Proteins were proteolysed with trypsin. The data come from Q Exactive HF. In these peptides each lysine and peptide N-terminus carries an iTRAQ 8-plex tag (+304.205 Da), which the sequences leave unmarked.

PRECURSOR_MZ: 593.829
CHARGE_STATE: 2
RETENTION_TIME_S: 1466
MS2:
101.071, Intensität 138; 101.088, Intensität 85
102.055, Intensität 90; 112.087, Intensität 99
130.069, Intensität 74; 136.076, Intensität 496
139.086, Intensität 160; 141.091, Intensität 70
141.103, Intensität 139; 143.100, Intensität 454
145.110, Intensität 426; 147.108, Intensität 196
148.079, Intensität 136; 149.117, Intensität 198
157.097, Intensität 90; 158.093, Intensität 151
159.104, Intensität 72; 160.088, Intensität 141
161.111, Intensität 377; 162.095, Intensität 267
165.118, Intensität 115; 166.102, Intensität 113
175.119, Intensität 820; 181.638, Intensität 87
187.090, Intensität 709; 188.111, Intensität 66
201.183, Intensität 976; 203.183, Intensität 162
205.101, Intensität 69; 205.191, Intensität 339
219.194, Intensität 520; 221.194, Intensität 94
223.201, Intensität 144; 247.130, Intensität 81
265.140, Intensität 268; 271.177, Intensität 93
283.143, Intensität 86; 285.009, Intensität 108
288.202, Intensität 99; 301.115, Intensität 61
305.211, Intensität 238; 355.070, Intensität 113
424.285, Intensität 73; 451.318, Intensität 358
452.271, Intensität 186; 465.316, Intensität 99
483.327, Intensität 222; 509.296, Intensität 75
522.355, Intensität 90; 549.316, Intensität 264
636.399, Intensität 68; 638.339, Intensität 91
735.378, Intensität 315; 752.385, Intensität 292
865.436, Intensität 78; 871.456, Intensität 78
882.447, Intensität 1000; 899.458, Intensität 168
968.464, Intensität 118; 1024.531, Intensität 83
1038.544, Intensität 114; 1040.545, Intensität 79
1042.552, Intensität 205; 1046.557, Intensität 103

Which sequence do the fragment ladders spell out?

Converting the precursor at m/z 593.829 (2+) to neutral mass gives 1185.643 Da.

Series: y; read from: C-terminus; start: water plus a proton (19.018):
y1 175.119: +156.101 = R
y2 288.202: +113.083 = L/I
y4 549.316: +261.114 = maybe F + N; order not shown
y ion 735.378: +186.062 = maybe W, or A + D, or E + G; order not shown
The whole peptide (MH+) lies 451.27 above the last y ion, matching F with the terminal +304.21

b-ion series, N-terminus onward, starting at 1.007 (a proton):
b2 509.296: +508.289 = maybe F + G, after taking off the terminal +304.21; order not shown
b3 638.339: +129.043 = E
b4 752.385: +114.046 = N
b5 899.458: +147.073 = F
End of the b ladder to MH+ - H2O: 269.18 = maybe L/I + R; order not shown

Between the cleavages of b 509.296 and y 735.378, by the precursor mass: 57.02 = G

For the matched peptide, FGENFIR, the calculated mass is 1185.645 Da. Note that the steps do not separate L from I.

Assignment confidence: confident
Interpreted peaks:
imm(E)	102.055
imm(R-NH3)	112.087
y1-NH3	158.093
y1	175.119
y2-NH3	271.177
y2	288.202
internal GEN	301.115
cleaved tag	305.211
a1	424.285
b2	509.296
y4	549.316
b3	638.339
y6	735.378
b4	752.385
a5	871.456
b5-NH3	882.447
b5	899.458